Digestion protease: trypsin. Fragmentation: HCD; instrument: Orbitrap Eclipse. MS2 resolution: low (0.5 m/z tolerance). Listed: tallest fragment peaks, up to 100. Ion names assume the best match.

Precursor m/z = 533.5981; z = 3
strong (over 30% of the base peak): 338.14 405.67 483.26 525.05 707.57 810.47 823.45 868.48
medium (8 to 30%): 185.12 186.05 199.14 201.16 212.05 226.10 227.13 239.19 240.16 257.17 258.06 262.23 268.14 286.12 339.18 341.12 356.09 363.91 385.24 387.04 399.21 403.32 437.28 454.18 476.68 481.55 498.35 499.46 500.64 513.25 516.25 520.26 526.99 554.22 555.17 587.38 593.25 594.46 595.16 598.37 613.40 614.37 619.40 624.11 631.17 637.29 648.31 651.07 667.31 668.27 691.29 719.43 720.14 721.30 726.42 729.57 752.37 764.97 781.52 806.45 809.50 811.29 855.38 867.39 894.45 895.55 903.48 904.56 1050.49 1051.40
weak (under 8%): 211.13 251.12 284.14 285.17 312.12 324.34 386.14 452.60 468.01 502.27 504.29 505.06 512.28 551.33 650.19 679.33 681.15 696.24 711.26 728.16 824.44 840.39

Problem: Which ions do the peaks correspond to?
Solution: 186.05 (b2), 262.23 (y2), 502.27 (y4-H2O), 520.26 (y4), 594.46 (y10++), 648.31 (y5), 651.07 (y11++), 679.33 (b6-NH3), 696.24 (b6), 707.57 (y12++), 719.43 (y6), 806.45 (y7), 903.48 (y8), 904.56 (y8 isotope), 1050.49 (y9)

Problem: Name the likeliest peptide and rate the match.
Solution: ANLLHFPSAQEEDK, probability 0.99

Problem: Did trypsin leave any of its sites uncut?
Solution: None present.

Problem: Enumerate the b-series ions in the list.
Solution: b2 and b6.